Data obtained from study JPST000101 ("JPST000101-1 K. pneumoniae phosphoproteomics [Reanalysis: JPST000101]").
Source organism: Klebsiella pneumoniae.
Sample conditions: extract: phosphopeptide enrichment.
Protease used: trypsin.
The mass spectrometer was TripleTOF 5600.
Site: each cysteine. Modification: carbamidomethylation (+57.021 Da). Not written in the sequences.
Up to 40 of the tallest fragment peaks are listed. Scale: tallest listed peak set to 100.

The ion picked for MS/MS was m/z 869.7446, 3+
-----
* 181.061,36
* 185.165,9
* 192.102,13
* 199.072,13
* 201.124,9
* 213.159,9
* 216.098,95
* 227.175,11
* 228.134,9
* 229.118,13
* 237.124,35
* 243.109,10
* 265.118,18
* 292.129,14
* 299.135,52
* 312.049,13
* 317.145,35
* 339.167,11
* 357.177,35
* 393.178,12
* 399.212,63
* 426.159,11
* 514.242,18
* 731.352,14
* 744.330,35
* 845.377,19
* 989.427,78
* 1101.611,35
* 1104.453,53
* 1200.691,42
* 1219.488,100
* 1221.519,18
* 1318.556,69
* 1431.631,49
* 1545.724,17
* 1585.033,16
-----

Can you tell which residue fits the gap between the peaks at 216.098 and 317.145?
For a gap of 101.047, the match is threonine (T), with residue mass 101.048.

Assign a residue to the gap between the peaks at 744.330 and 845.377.
The step is 101.047; threonine (T) has residue mass 101.048 and matches it.

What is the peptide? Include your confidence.
SQTYQNIEVILVDDGSTTEDSHR
Posterior probability: 0.99

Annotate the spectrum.
- y3, 399.212
- y4, 514.242
- y6, 744.330
- y7, 845.377
- y9, 989.427
- y10, 1104.453
- y11, 1219.488
- y12, 1318.556
- y13, 1431.631
- b2, 216.098
- b3, 317.145
- b2-NH3, 199.072
- b3-H2O, 299.135
- VI-CO internal, 185.165
- EV-CO internal, 201.124
- VI internal, 213.159
- IL internal, 227.175
- NI internal, 228.134
- EV internal, 229.118
- TY-CO internal, 237.124
- QN internal, 243.109
- TY internal, 265.118
- YQ internal, 292.129
- NIE-H2O internal, 339.167
- NIE internal, 357.177
- QTY internal, 393.178

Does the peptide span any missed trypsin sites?
None.